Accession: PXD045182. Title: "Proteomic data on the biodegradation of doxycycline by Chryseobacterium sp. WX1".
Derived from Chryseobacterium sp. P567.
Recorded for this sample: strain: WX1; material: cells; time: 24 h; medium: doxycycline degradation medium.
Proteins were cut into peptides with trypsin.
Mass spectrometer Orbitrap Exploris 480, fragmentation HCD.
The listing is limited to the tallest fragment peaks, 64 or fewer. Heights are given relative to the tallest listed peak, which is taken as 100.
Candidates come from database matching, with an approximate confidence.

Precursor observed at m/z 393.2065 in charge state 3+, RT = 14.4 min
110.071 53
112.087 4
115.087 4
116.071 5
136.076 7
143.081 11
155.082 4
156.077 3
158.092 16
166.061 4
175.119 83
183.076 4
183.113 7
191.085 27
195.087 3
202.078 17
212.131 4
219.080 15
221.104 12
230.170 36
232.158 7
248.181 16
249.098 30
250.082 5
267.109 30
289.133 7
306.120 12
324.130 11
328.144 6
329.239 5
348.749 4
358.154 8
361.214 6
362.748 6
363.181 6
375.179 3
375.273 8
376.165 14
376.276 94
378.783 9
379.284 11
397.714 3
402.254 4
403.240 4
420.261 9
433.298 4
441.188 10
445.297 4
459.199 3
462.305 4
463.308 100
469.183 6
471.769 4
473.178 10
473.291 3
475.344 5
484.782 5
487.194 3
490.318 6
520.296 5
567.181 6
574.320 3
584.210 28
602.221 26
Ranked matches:
  EHGYDISK(tmt) [firm, 99%]
Mods: a TMT 6/10/11-plex tag on K8
Chemical formula: C49[13C]4H81N12[15N]O17
Error: -0.1 ppm
Explained intensity: 54%
Backbone bonds with an ion: 6 of 7
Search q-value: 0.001
Stretches of unproven order: E1-H2
Peak labels:
110.071 53 Imm-H
112.087 4 ?
115.087 4 ?
116.071 5 ?
136.076 7 Imm-Y
143.081 11 ?
155.082 4 ?
156.077 3 ?
158.092 16 ?
166.061 4 ?
175.119 83 ?
183.076 4 ?
183.113 7 ?
191.085 27 ?
195.087 3 int(HG)
202.078 17 ?
212.131 4 ?
219.080 15 ?
221.104 12 ?
230.170 36 whole tag
232.158 7 y2++
248.181 16 ?
249.098 30 b2-H2O
250.082 5 ?
267.109 30 b2
289.133 7 ?
306.120 12 b3-H2O
324.130 11 b3
328.144 6 ?
329.239 5 ?
348.749 4 ?
358.154 8 b6++
361.214 6 ?
362.748 6 ?
363.181 6 ?
375.179 3 ?
375.273 8 ?
376.165 14 ?
376.276 94 y1
378.783 9 ?
379.284 11 ?
397.714 3 ?
402.254 4 ?
403.240 4 ?
420.261 9 ?
433.298 4 ?
441.188 10 ?
445.297 4 y2-H2O
459.199 3 a4
462.305 4 ?
463.308 100 y2
469.183 6 b4-H2O
471.769 4 ?
473.178 10 int(HGYD)
473.291 3 ?
475.344 5 ?
484.782 5 ?
487.194 3 b4
490.318 6 ?
520.296 5 ?
567.181 6 ?
574.320 3 ?
584.210 28 b5-H2O
602.221 26 b5